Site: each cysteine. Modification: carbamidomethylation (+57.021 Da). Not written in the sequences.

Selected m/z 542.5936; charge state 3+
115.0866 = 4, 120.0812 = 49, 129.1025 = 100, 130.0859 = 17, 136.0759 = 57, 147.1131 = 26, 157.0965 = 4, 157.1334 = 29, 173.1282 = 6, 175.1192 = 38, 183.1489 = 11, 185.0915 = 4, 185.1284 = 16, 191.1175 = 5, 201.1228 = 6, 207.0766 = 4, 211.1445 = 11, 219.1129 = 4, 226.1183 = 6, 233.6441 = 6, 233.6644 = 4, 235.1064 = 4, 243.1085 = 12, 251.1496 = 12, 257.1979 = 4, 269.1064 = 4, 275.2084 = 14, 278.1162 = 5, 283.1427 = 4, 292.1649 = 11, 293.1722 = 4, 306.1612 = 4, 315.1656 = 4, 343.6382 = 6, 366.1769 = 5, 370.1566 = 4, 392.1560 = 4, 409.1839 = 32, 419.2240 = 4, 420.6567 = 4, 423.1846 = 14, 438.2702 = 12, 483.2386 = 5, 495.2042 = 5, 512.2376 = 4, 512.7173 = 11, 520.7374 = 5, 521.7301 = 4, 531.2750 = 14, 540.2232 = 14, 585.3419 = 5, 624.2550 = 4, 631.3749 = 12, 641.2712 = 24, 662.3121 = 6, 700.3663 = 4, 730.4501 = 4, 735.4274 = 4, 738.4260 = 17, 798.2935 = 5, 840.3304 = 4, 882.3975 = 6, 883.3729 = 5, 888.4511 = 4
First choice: [Carbamyl]-DIHMTPSTDFYKK
Confidence in the match: 99%
Other contenders: n/a
Elemental formula: C72H108N18O23S
Calculated monoisotopic mass: 1624.7555 Da
Explained intensity: 51%
Protein: Protein transport protein Sec24A (SEC24A, O95486)
Organism: Homo sapiens
Measured neutral mass: 1624.759 Da
Order not fixed by the main ion series: D1-H3, S7-T8
Fragment ions: 120.0812: Imm-F | 129.1025: y1-H2O+ | 130.0859: y1-NH3+ | 136.0759: Imm-Y | 147.1131: y1+ | 257.1979: y2-H2O+ | 275.2084: y2+ | 293.1722: y4++ | 370.1566: HMT internal | 409.1839: b3+ | 438.2702: y3+ | 483.2386: IHMT internal | 540.2232: b4+ | 585.3419: y4+ | 641.2712: b5+ | 700.3663: y5+ | 888.4511: y7+

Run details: The sample originates from Homo sapiens. The sample: material: lung tissue; clinical group: lung squamous cell carcinoma tumor; method: label-free LC-MS/MS, Q Exactive, basic reversed-phase fractionation; fraction: bRPLC fraction 01. Protein cleavage by trypsin. Note that fragmentation was by HCD.